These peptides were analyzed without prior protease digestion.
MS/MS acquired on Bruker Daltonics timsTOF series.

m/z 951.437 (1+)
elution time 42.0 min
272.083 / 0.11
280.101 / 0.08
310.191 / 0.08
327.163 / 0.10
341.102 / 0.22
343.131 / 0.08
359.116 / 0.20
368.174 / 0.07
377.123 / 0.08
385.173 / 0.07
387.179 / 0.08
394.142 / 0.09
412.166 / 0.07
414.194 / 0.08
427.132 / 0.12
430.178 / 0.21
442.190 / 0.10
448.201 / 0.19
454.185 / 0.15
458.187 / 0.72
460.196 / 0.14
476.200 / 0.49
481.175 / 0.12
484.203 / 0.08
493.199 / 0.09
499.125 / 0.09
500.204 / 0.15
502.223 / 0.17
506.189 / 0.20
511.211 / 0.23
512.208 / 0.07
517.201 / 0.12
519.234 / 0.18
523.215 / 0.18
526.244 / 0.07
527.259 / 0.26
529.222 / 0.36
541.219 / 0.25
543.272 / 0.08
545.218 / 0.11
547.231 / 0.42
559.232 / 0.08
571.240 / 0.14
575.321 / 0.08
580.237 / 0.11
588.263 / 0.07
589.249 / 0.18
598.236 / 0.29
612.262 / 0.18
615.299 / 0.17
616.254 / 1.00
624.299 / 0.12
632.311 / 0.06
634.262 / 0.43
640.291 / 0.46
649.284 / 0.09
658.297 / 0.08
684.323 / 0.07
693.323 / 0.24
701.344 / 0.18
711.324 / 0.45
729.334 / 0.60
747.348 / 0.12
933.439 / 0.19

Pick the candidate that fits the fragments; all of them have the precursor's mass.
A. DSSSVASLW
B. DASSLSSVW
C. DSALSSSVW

Candidate A, DSSSVASLW.

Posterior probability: 99%
Identified fragments:
m/z 575.321: y(5)
m/z 377.123: b(4)
m/z 476.200: b(5)
m/z 547.231: b(6)
m/z 634.262: b(7)
m/z 747.348: b(8)
m/z 359.116: b(4)-H2O
m/z 458.187: b(5)-H2O
m/z 529.222: b(6)-H2O
m/z 616.254: b(7)-H2O
m/z 729.334: b(8)-H2O
m/z 448.201: a(5)
m/z 519.234: a(6)
m/z 933.439: parent-H2O